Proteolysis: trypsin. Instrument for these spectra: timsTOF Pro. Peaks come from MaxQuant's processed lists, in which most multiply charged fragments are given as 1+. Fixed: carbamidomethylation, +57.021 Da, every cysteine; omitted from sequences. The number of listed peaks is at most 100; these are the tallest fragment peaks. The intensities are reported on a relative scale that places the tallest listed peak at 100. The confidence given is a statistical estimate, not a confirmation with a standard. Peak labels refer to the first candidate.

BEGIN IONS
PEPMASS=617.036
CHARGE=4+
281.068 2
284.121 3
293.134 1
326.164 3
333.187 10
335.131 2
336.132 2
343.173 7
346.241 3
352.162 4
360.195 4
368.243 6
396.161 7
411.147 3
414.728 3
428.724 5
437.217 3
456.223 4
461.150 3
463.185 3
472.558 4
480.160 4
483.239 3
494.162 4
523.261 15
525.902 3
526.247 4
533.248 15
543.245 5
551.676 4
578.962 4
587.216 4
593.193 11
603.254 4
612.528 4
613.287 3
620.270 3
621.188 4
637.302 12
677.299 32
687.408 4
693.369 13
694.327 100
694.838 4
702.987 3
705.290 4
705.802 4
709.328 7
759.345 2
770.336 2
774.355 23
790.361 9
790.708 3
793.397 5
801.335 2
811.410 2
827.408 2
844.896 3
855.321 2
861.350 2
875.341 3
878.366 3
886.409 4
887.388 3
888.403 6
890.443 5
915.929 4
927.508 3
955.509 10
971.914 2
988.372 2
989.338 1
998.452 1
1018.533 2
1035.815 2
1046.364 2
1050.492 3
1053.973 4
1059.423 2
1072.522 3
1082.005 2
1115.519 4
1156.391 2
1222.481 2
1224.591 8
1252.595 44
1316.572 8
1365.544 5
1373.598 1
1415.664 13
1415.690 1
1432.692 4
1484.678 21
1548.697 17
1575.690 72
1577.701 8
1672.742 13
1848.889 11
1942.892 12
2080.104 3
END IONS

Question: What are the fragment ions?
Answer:
y3 +QGR: 360.195
y4 +Y: 523.261
y5 +N: 637.302
y6 +G: 694.327
y7 +V: 793.397
y8 +P: 890.443
y9 +C: 1050.492
b5: 693.369
b6 2+ +Y: 428.724
b7 +V: 955.509
b8 +C: 1115.519
b9 +H: 1252.595
b10 +Y: 1415.664
b10 3+: 472.558
b11 +C: 1575.690
b11 3+: 525.902
b12 +P: 1672.742
b13 2+ +V: 886.409
b15 +GN: 1942.892
y3-NH3: 343.173
y5-NH3: 620.270
y6-NH3: 677.299
y8-NH3 2+: 437.217
y14-NH3 2+: 878.366
a7: 927.508
precursor-H2O 4+: 612.528
internal RYY: 483.239
internal CHYC: 621.188

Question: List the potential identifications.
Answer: PLRYYYVCHYCPVGNYQGR
Conf.: very high, 99%

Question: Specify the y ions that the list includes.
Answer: y3, y4, y5, y6, y7, y8 and y9.

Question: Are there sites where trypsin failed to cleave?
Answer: 1 missed: after R3.

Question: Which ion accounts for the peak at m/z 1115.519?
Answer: The ion b8 accounts for m/z 1115.519: the first 8 residues (PLRYYYVC), charge 1+.

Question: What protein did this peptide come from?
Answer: Cysteine-rich secretory protein 1 (Crisp1, Q03401), residues 161 to 179.